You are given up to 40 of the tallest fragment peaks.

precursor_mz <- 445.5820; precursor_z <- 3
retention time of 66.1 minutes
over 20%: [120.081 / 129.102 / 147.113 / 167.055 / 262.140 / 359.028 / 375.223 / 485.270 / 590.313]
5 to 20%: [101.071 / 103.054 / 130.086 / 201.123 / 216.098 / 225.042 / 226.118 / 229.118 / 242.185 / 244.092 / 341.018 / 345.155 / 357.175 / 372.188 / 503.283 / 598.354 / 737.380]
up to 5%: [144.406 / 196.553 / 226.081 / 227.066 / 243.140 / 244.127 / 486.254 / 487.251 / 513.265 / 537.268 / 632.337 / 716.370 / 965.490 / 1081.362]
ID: IKQDLFSQLDK 99%
Modified residues: none
Monoisotopic mass: 1333.7242 Da
Error: +0.0 ppm
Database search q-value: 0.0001
From protein: 3-hydroxyacyl-CoA dehydrogenase (HADH, A0A671WSK9)
Protein positions: 121-131
Taxon: Sparus aurata
Precursor neutral mass: 1333.724 Da
Residues the ladder does not order: I1-K2
Fragment ions:
mz,ion
101.07,imm(Q)
120.08,imm(F)
129.10,y(1)-H2O
130.09,y(1)-NH3
147.11,y(1)
201.12,internal DL-CO
216.10,internal SQ
229.12,internal DL
242.19,b(2)
243.14,b(4)++
244.09,internal QD
244.13,y(2)-H2O
262.14,y(2)
357.18,internal QDL
372.19,internal KQD
375.22,y(3)
485.27,b(4)
486.25,y(4)-NH3
503.28,y(4)
590.31,y(5)
598.35,b(5)
737.38,y(6)
965.49,y(8)

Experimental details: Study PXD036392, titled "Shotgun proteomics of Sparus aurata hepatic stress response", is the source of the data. The specimen is from Sparus aurata. Sample conditions: material: liver; trial: overcrowding; time: 54 days. Enzyme used for proteolysis: trypsin. MS instrument: Q Exactive.